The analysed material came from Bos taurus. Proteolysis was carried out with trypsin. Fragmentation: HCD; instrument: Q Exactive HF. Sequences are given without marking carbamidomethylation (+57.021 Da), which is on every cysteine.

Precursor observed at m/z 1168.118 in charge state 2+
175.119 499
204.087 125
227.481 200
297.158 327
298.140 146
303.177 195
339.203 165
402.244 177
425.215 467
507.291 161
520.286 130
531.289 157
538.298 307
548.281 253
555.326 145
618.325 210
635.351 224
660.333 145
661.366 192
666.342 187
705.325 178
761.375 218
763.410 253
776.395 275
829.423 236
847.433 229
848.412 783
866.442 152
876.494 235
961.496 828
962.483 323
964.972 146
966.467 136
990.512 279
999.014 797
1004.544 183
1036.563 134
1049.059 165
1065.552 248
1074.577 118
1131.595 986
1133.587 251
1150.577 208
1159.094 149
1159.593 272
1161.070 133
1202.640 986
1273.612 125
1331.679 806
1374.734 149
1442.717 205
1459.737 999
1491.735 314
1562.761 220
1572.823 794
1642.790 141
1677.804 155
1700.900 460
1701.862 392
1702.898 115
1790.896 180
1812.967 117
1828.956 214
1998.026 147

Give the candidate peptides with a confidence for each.
[-17.0265]-QKVPAQQLQEAGILSTEEVQR (confidence 99%)

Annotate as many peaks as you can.
y1 (175.12), y2 (303.18), y3 (402.24), y4 (531.29), y5 (660.33), y6 (761.38), y7 (848.41), y8 (961.50), y9 (1074.58), y10 (1131.60), y11 (1202.64), y12 (1331.68), y12²⁺ (666.34), y13 (1459.74), y14 (1572.82), y15 (1700.90), y16 (1828.96), y18²⁺ (999.01), b3 (339.20), b5 (507.29), b6 (635.35), b7 (763.41), b8 (876.49), b9 (1004.54), b10 (1133.59), b13 (1374.73), y13-NH3 (1442.72), y18-NH3²⁺ (990.51), b6-NH3 (618.33), parent-H2O²⁺ (1159.09), parent-NH3²⁺ (1159.59), internal PAQ (297.16), internal PAQQ (425.22), internal PAQQL (538.30)

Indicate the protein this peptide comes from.
Plectin (PLEC, A0A3Q1MRS3), residues 2816 to 2836.

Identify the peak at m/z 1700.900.
The ion observed at m/z 1700.900 is y15. It represents the last 15 residues (QLQEAGILSTEEVQR), charge 1+.

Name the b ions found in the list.
b3, b5, b6, b7, b8, b9, b10 and b13.

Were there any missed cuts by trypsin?
1: after K2.